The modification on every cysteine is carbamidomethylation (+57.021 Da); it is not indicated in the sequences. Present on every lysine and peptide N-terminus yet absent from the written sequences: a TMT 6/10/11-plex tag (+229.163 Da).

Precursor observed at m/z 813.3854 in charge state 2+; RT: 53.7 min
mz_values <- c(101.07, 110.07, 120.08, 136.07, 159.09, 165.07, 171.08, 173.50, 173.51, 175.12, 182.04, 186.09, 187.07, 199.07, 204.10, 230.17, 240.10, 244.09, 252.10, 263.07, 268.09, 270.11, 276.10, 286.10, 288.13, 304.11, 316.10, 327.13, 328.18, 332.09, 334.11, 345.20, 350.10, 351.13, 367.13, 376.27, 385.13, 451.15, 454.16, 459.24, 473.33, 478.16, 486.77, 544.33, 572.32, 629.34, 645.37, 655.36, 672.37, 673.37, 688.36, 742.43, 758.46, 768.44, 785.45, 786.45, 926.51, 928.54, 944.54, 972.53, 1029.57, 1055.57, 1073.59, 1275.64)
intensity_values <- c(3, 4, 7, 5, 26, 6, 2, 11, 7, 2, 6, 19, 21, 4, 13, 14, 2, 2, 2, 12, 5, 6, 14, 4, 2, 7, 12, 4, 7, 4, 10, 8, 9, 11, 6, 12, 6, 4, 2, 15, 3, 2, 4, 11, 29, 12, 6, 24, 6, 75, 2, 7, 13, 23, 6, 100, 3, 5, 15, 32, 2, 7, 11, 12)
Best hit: DNLTLWTSDM[+15.9949]QG
How sure: secure, 99%
Theoretical neutral mass: 1624.7606 Da
Error: -2.7 ppm
Share of listed intensity explained: 77%
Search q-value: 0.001
Organism: Homo sapiens
Observed mass: 1624.756 Da
Cleavage: one end was not made by the enzyme
Fragment annotation: 101.07 = immonium Q | 159.09 = immonium W | 186.09 = y2-18 | 187.07 = y2-17 | 204.10 = y2 | 230.17 = intact tag | 263.07 = int DM[+15.9949] | 276.10 = int M[+15.9949]Q | 286.10 = int TSD-18 | 288.13 = int WT | 304.11 = int TSD | 332.09 = int SDM[+15.9949]-18 | 334.11 = y3-17 | 345.20 = b1 | 350.10 = int SDM[+15.9949] | 351.13 = y3 | 451.15 = int TSDM[+15.9949] | 459.24 = b2 | 478.16 = int SDM[+15.9949]Q | 544.33 = a3 | 572.32 = b3 | 645.37 = a4 | 655.36 = b4-18 | 673.37 = b4 | 758.46 = a5 | 768.44 = b5-18 | 786.45 = b5 | 944.54 = a6 | 972.53 = b6 | 1055.57 = b7-18 | 1073.59 = b7 | 1275.64 = b9

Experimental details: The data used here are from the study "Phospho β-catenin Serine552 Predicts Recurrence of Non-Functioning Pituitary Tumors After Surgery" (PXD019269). Sample from Homo sapiens. Recorded for this sample: material: pituitary tumour tissue; clinical group: non-functioning pituitary tumour; extract: TiO2 phosphopeptide enrichment; tmt channels: non-invasive/non-recurrent (126), invasive (127, 129), recurrent (130); fraction: bRPLC fraction 12. Digestion was done with trypsin. Data were collected with HCD fragmentation on LTQ Orbitrap.